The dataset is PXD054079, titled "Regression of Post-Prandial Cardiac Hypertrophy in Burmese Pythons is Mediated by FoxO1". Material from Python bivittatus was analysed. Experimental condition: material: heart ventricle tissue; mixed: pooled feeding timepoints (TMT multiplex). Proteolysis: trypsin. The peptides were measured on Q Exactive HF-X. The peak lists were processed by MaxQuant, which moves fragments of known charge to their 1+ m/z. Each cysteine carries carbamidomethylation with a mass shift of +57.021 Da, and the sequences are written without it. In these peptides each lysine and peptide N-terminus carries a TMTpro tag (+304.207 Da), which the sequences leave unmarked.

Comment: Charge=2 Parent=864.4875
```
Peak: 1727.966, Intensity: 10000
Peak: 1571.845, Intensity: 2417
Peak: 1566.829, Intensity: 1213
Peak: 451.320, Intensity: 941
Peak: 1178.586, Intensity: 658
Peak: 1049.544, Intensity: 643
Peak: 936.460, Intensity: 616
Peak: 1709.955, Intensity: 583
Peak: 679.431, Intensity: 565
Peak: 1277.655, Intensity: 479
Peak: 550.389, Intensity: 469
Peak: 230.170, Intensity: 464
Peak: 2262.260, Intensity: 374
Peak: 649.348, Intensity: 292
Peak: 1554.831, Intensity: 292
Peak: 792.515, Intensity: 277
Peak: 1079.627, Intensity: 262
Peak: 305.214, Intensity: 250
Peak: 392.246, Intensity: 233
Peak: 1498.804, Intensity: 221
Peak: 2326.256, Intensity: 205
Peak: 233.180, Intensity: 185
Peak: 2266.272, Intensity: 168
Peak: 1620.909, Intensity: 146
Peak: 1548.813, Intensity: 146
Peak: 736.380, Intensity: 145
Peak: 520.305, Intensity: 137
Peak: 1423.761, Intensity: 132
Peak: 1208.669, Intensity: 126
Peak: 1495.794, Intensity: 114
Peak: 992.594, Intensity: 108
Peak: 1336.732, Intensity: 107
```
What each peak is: 451.320: y1 +K, 550.389: y2 +V, 679.431: y3 +E, 792.515: y4 +I, 992.594: y6 +EA, 1079.627: y7 +S, 1208.669: y8 +E, 1336.732: y9 +Q, 392.246: b1 +S, 520.305: b2 +Q, 649.348: b3 +E, 736.380: b4 +S, 936.460: b6 +EA, 1049.544: b7 +I, 1178.586: b8 +E, 1277.655: b9 +V, 1727.966: precursor, 305.214: cleaved tag
Proposed peptides:
#1 SQESEAIEVK - very strong, 99%
Monoisotopic mass: 1726.9598 Da | Precursor error: +0.4 ppm | Matched intensity: 71% | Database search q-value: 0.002 | From protein: Myomesin-1-like (LOC103061972, A0A9F2QWU4) | Species: Python bivittatus | Termini: one end was not made by the enzyme | Order not shown by the fragments: E5-A6